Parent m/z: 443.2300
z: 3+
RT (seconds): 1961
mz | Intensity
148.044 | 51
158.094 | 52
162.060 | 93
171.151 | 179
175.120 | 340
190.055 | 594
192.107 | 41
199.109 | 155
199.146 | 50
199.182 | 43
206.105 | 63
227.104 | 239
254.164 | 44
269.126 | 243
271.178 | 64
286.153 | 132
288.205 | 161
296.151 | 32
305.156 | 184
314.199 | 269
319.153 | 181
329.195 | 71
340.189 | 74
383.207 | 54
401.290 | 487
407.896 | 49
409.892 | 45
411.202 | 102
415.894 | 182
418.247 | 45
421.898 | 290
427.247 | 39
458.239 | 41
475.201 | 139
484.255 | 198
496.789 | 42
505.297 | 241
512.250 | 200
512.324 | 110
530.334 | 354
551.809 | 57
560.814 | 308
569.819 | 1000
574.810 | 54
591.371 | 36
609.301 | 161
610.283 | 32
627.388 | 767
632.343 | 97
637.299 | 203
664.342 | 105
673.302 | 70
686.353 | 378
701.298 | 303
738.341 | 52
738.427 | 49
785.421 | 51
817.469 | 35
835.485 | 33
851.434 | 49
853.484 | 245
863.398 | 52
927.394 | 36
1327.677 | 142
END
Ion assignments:
y9++: 569.819
y5+: 627.388
b1+: 190.055
y3+: 401.290
y4+: 530.334
y1+: 175.120
y9-H2O++: 560.814
b5+: 701.298
prec-CH4SO+++: 421.898
y5++: 314.199
y7+: 853.484
y8++: 505.297
int(PE): 227.104
b5-CH4SO+: 637.299
int(ERPE): 512.250
y2+: 288.205
int(PE-CO): 199.109
prec+: 1327.677
b3+: 475.201
int(ER): 286.153
y4-H2O+: 512.324
prec++: 664.342
b3-CH4SO+: 411.202
a1+: 162.060
int(PEL): 340.189
a5+: 673.302
y2-NH3+: 271.178
int(ERP): 383.207
y1-NH3+: 158.094
b7-CH4SO+: 863.398
y6-H2O+: 738.427
int(RP): 254.164
y8-NH3++: 496.789
y7++: 427.247
b7+: 927.394
Candidate sequences:
1. [Acetyl]-M[Oxidation]ERPEPELIR - firm, 99%
Modified residues: acetylation on the N-terminus and oxidation on M1
Formula: C56H94N16O19S
Theoretical neutral mass: 1326.6602 Da
Cleavages seen: 8 of 9
Residues whose order the peaks leave open: P4-E5

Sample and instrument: The sample under study is from Homo sapiens. Cleaved with trypsin. Fragmentation = HCD.